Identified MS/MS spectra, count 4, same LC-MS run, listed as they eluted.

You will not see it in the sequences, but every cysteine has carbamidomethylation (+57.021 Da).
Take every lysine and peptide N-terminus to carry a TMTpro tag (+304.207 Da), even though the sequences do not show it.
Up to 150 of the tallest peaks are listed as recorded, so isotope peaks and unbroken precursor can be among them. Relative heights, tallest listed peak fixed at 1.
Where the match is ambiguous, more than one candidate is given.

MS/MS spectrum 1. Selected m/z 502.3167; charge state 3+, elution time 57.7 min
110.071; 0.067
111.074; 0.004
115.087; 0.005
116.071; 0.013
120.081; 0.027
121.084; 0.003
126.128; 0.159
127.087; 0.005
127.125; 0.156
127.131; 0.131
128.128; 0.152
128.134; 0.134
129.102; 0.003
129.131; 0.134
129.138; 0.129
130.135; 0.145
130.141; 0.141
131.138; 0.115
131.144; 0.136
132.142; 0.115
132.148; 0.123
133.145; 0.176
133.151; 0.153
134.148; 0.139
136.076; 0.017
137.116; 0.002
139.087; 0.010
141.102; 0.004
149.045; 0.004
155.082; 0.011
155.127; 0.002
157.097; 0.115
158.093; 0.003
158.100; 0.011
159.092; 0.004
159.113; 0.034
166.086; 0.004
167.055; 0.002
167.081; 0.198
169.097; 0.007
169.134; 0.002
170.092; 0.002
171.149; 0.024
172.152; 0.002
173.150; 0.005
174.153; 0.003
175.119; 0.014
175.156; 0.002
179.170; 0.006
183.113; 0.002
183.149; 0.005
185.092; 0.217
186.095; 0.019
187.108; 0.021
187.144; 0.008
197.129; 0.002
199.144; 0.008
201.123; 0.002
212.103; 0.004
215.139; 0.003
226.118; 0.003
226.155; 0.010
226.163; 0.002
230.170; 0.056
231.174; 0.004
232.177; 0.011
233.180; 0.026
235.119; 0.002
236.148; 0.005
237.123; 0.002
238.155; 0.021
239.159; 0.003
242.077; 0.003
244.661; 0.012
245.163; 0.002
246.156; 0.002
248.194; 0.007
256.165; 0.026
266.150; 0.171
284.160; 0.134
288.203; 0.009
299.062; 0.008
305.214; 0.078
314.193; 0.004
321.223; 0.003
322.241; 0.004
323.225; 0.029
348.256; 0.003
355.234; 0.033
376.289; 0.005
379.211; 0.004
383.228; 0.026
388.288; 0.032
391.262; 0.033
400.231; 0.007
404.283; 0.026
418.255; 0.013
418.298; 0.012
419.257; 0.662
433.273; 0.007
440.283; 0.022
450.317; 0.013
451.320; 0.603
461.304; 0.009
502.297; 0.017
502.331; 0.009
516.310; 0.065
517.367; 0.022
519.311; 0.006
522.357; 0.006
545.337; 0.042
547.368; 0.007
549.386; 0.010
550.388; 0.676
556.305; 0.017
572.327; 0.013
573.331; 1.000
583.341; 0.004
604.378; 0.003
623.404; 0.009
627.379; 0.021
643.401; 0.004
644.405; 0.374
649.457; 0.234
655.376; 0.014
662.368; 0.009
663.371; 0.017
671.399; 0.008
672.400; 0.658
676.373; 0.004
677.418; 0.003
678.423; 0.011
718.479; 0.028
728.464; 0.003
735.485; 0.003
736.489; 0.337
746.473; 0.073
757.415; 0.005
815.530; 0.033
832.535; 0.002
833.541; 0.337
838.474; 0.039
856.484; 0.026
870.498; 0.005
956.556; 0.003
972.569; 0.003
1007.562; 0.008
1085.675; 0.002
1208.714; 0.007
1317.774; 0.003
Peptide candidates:
#1 NPGVPSVVK (0.99)
Mass error: +0.8 ppm; Explained intensity: 90%
Assigned peaks: b3 573.331, y2 550.388, b1 419.257, b4 672.400, y1 451.320, a4 644.405, y4 736.489, y5 833.541, y3 649.457, int(PS) 185.092, int(PS-H2O) 167.081, reporter 133.145, int(VPS-H2O) 266.150, reporter 126.128, reporter 127.125, reporter 133.151, reporter 128.128, reporter 130.135, reporter 130.141, reporter 134.148, reporter 131.144, reporter 129.131, int(VPS) 284.160, reporter 128.134, reporter 127.131, reporter 129.138, reporter 132.148, int(GV) 157.097, reporter 132.142, reporter 131.138, intact tag 305.214, b2 516.310, a3 545.337, b6-H2O 838.474, int(SV-CO) 159.113, a1 391.262, y5-H2O 815.530, y4-H2O 718.479, int(VPSV) 383.228, b6 856.484, int(VV-CO) 171.149, int(SV) 187.108, int(PS) M+1 186.095, b3-NH3 556.305, b4-NH3 655.376, int(PG) 155.082, int(GV) M+1 158.100, int(VV) 199.144, int(SV-H2O) 169.097, int(PG-CO) 127.087, int(GV-CO) 129.102, int(VP-CO) 169.134, int(VP) 197.129, y1++ 226.163, int(VV-CO) M+1 172.152

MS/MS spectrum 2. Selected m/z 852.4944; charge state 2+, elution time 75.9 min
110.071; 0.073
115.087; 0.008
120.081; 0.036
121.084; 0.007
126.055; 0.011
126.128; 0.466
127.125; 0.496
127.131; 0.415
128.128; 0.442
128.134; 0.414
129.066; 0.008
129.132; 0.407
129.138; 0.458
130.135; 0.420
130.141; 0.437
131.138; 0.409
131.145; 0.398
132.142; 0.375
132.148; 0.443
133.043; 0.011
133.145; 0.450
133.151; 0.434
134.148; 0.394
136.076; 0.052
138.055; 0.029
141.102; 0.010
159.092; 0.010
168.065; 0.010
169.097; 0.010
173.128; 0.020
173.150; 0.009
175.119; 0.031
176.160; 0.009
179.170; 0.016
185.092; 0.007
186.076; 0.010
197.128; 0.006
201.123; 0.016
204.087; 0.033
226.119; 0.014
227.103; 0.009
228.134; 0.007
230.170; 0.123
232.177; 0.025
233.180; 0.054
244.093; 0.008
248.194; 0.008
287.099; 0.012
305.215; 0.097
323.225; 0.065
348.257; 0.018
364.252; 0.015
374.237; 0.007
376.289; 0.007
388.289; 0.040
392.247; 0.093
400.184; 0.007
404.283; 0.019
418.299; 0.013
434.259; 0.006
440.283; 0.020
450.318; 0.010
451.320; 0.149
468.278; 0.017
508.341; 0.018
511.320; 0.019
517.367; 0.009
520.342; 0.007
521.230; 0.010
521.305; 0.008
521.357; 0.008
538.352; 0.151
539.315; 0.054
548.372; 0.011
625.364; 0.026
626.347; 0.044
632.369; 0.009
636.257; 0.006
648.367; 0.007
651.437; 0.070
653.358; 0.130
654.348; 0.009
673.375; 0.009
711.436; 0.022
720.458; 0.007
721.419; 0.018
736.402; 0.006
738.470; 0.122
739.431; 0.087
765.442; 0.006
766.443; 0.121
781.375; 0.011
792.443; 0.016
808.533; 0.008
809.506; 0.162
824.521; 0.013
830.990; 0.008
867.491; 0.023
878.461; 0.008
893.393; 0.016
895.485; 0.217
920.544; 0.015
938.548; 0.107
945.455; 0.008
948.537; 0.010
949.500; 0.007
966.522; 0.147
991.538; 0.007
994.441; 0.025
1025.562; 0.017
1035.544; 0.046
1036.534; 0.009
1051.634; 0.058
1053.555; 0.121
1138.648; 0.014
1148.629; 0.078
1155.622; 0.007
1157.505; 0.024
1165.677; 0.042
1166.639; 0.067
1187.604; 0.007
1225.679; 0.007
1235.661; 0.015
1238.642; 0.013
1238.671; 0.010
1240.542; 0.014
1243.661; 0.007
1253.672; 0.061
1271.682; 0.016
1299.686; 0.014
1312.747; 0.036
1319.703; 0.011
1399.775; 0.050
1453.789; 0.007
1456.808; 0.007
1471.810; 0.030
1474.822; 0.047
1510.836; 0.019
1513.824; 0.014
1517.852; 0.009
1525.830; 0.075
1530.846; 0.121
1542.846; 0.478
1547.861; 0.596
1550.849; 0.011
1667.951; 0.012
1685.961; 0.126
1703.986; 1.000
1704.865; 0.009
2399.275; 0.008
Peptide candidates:
#1 SFNLEASLSK (0.99)
Mass error: -0.5 ppm; Explained intensity: 77%
Assigned peaks: prec 1703.986, reporter 127.125, reporter 126.128, reporter 129.138, reporter 133.145, reporter 132.148, reporter 128.128, reporter 130.141, reporter 133.151, reporter 130.135, reporter 127.131, reporter 128.134, reporter 131.138, reporter 129.132, reporter 131.145, reporter 134.148, reporter 132.142, b5 895.485, y5 809.506, y2 538.352, y1 451.320, b6 966.522, b3 653.358, y4 738.470, b7 1053.555, b4 766.443, y6 938.548, intact tag 305.215, b1 392.247, b8-H2O 1148.629, y3 651.437, b8 1166.639, b9 1253.672, y7 1051.634, b2 539.315, b7-H2O 1035.544, y8 1165.677, y9 1312.747, imm(F) 120.081, a3 625.364, a5 867.491, a2 511.320, a7 1025.562, a1 364.252, y6-H2O 920.544, b9-H2O 1235.661, a8 1138.648, b7-NH3 1036.534, b2-H2O 521.305, b5-NH3 878.461, y9-NH3++ 648.367, a9 1225.679, y4-H2O 720.458, y2-H2O 520.342, imm(F) M+1 121.084, b6-NH3 949.500

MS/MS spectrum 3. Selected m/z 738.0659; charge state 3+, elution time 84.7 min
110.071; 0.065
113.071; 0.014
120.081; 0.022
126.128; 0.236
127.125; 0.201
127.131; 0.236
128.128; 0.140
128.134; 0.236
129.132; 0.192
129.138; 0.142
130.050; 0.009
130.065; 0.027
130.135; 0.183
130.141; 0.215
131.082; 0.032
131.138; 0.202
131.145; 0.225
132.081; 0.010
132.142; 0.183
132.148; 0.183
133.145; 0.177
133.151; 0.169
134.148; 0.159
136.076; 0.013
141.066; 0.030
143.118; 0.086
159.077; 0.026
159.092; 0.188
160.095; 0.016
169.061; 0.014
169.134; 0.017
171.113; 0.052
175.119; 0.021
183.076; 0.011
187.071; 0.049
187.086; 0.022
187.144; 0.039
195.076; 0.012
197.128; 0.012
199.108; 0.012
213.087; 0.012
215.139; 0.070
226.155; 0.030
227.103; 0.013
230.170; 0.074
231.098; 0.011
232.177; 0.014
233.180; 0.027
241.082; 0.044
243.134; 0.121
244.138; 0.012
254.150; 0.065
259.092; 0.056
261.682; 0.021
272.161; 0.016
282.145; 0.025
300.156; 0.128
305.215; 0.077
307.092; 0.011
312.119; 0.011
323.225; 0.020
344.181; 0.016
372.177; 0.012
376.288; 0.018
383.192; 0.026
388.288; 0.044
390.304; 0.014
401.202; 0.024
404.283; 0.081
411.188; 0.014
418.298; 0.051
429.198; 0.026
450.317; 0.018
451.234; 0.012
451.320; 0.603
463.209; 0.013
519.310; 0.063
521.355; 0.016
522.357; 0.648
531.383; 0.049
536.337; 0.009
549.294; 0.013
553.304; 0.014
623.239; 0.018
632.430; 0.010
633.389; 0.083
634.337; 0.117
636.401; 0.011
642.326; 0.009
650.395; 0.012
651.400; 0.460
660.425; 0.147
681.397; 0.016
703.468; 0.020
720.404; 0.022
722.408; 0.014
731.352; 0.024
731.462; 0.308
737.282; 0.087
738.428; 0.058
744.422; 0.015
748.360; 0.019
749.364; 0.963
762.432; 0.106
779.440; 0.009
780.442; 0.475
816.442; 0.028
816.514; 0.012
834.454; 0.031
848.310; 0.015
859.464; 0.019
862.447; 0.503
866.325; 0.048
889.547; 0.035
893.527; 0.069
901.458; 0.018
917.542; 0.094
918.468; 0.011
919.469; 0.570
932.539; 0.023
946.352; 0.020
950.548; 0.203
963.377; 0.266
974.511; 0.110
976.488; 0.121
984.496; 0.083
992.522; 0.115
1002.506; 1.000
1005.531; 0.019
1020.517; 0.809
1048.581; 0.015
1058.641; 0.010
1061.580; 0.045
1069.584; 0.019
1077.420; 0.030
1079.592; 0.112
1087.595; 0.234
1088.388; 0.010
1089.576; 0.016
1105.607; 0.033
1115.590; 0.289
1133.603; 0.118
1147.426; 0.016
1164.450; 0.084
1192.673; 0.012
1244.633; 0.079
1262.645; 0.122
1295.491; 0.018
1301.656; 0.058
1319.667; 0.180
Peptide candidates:
#1 VDDDLGTIEGLEEAK (0.99)
Mass error: -0.4 ppm; Explained intensity: 80%
Assigned peaks: b7-H2O 1002.506, b4 749.364, b7 1020.517, y2 522.357, y1 451.320, b6 919.469, b5 862.447, y4 780.442, y3 651.400, b8-H2O 1115.590, reporter 128.134, reporter 127.131, reporter 126.128, reporter 131.145, reporter 130.141, y6 950.548, reporter 131.138, reporter 127.125, reporter 129.132, reporter 132.148, reporter 130.135, reporter 132.142, b10 1319.667, reporter 133.145, reporter 133.151, reporter 134.148, reporter 129.138, reporter 128.128, int(IEG) 300.156, b9 1262.645, int(IE) 243.134, b8 1133.603, b3 634.337, a7 992.522, y7 1079.592, y4-H2O 762.432, int(LG-CO) 143.118, y3-H2O 633.389, b1 404.283, b9-H2O 1244.633, intact tag 305.215, int(TI) 215.139, y5 893.527, int(LGT-H2O) 254.150, b2 519.310, b10-H2O 1301.656, int(EE) 259.092, int(LG) 171.113, int(EG) 187.071, y7-H2O 1061.580, int(EE-H2O) 241.082, int(TI-CO) 187.144, a8 1105.607, int(GT-CO) 131.082, a5 834.454, int(GT-H2O) 141.066, int(EGLE) 429.198, int(GT) 159.077, int(IEG-H2O) 282.145, int(GTIE) 401.202, b4-H2O 731.352, y6-H2O 932.539, y2++ 261.682, a1 376.288, b6-H2O 901.458, int(TIE) 344.181, int(LGT) 272.161, int(EG-H2O) 169.061, int(LEE) 372.177, y8 1192.673, int(TI-H2O) 197.128, int(IE) M+1 244.138, int(EE-CO) 231.098

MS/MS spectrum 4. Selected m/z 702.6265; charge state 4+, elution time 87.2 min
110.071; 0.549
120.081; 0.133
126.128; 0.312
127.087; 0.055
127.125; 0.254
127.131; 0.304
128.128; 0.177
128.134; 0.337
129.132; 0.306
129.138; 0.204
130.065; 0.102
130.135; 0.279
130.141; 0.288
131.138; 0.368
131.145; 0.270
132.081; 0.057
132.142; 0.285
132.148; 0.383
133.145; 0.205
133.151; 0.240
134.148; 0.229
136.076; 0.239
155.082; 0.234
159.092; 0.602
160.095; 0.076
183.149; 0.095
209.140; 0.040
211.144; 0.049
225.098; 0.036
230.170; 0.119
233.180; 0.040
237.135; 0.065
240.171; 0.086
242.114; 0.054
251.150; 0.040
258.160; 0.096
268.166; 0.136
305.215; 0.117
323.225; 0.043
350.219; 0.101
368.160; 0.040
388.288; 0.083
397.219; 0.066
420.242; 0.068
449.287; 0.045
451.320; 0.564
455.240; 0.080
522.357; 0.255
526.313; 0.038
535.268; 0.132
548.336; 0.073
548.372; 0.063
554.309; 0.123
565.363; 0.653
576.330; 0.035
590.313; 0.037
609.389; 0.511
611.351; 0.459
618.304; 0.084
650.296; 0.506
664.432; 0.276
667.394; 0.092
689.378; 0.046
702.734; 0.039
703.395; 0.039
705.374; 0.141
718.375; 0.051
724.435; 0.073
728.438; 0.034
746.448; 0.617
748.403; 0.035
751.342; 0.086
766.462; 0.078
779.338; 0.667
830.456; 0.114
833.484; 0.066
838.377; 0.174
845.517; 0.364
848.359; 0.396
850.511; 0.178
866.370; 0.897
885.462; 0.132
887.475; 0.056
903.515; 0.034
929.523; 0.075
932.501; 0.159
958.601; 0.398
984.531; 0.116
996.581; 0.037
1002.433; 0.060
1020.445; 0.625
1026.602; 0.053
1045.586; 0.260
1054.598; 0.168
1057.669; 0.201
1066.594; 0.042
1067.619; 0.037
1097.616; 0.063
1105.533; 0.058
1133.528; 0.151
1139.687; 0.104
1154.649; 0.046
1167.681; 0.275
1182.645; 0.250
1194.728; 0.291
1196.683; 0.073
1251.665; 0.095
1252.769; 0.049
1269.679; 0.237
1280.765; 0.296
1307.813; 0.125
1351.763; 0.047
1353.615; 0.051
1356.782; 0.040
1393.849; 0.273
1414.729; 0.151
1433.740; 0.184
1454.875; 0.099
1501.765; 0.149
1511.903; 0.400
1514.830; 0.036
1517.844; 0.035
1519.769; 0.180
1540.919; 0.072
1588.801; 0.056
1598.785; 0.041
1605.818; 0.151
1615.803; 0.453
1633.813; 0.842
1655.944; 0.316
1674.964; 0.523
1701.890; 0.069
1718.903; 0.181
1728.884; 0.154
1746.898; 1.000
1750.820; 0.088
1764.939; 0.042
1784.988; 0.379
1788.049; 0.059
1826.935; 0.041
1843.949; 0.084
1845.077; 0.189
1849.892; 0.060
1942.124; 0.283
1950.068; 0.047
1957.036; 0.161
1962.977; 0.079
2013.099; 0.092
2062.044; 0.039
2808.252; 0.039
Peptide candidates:
#1 DDDESPGLYGFLHVIVHSAK (0.99)
Mass error: -0.6 ppm; Explained intensity: 56%
Assigned peaks: b5 866.370, b4 779.338, b7 1020.445, y4 746.448, y1 451.320, imm(H) 110.071, y12 1674.964, y3 609.389, b3 650.296, y11 1511.903, y6 958.601, b5-H2O 848.359, reporter 132.148, reporter 131.138, y5 845.517, reporter 128.134, reporter 126.128, reporter 129.132, reporter 127.131, y8 1194.728, reporter 130.141, reporter 132.142, y15 1942.124, reporter 130.135, reporter 131.145, y2 522.357, reporter 127.125, reporter 133.151, imm(Y) 136.076, int(PG) 155.082, reporter 134.148, reporter 133.145, reporter 129.138, y7 1057.669, y14 1845.077, reporter 128.128, a5 838.377, b8 1133.528, int(PGL) 268.166, imm(F) 120.081, b2 535.268, y9 1307.813, intact tag 305.215, int(LHV) 350.219, y10 1454.875, b13 1750.820, a4 751.342, int(GFLH) 455.240, b15 1962.977, b1 420.242, int(HV) 237.135, b7-H2O 1002.433, b14 1849.892, y13 1788.049, a8 1105.533, int(PG-CO) 127.087, int(SPG) 242.114, b10 1353.615, int(HVIV) 449.287, int(LH) 251.150, int(HV-CO) 209.140, int(YGF) 368.160, b16 2062.044, int(HS) 225.098, y4-H2O 728.438
Probable co-eluting peptide: LGANSGLHIIIFDEIDAICK [z=4] - y2 611.351, y3 724.435, b8 1054.598, b9 1167.681, b10 1280.765, b11 1393.849, y9 1414.729, b12 1540.919, b13 1655.944, b14 1784.988, b16 2013.099

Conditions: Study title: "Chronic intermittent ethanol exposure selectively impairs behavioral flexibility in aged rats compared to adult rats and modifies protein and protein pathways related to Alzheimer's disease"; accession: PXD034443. The sample comes from Rattus norvegicus. Recorded for this sample: material: hippocampus; time: young adult (8 weeks old at start); tmt mix: ethanol gavage and water gavage rats; fraction: 10. Proteins were cut into peptides with trypsin. Analysis was carried out on Q Exactive HF.